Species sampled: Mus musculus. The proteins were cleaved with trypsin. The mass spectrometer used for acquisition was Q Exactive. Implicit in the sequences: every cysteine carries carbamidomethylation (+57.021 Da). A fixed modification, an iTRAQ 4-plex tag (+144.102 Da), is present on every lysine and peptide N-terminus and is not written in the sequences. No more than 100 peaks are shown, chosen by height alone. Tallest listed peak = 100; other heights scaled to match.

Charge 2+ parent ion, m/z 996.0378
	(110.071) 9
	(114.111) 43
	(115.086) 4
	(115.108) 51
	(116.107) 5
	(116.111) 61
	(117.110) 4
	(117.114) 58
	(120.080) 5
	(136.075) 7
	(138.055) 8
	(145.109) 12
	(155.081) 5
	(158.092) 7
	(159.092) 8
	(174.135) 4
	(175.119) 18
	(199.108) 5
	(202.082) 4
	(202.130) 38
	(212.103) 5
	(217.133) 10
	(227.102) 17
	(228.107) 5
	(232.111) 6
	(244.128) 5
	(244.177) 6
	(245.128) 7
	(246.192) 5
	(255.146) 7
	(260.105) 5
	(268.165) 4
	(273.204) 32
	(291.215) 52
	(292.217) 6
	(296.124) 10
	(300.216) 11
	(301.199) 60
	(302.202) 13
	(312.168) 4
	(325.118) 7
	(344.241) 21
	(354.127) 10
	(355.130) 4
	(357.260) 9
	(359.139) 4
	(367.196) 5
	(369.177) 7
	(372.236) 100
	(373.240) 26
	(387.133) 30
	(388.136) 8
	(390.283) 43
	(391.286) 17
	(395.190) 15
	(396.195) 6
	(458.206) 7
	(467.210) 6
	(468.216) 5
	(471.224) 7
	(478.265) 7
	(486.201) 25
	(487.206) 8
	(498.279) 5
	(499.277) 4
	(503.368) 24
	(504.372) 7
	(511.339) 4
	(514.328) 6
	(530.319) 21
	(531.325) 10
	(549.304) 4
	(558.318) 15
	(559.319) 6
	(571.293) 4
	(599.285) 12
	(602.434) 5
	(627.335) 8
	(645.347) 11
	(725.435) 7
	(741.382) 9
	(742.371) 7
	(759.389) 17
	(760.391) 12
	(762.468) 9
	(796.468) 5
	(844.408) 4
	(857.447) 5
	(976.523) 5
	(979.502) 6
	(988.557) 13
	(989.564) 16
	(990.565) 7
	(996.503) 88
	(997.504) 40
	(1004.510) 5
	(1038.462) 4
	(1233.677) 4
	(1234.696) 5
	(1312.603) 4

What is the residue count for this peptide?
Length: 15 residues.

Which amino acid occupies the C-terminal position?
Lysine [K].

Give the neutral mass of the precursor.
The m/z less the proton mass (1.00728), all multiplied by 2, is 1990.061 Da.

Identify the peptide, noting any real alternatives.
1. GVAWSNPFPECVIVK [99%]

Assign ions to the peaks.
372.236 = b3; 116.111 = reporter ion; 301.199 = b2; 117.114 = reporter ion; 291.215 = y1; 115.108 = reporter ion; 390.283 = y2; 114.111 = reporter ion; 202.130 = b1; 273.204 = a2; 387.133 = internal PEC; 373.240 = b3 isotope; 486.201 = internal PECV; 503.368 = y3; 530.319 = a4; 344.241 = a3; 391.286 = y2 isotope; 759.389 = b6; 227.102 = internal PE; 558.318 = b4; 302.202 = b2 isotope; 988.557 = y7; 599.285 = internal PECVI; 760.391 = b6 isotope; 145.109 = tag ion; 645.347 = b5; 217.133 = internal PF-CO; 531.325 = a4 isotope; 741.382 = b6-H2O; 762.468 = y5; 487.206 = internal PECV isotope; 159.092 = imm W; 388.136 = internal PEC isotope; 627.335 = b5-H2O; 471.224 = internal PFPE; 504.372 = y3 isotope; 245.128 = internal PF; 742.371 = b6-NH3; 292.217 = y1 isotope; 232.111 = internal CV-CO; 559.319 = b4 isotope; 120.080 = imm F; 116.107 = reporter ion; 260.105 = internal CV; 602.434 = y4; 228.107 = internal PE isotope; 212.103 = internal NP; 199.108 = internal PE-CO; 174.135 = a1; 202.082 = internal SN; 117.110 = reporter ion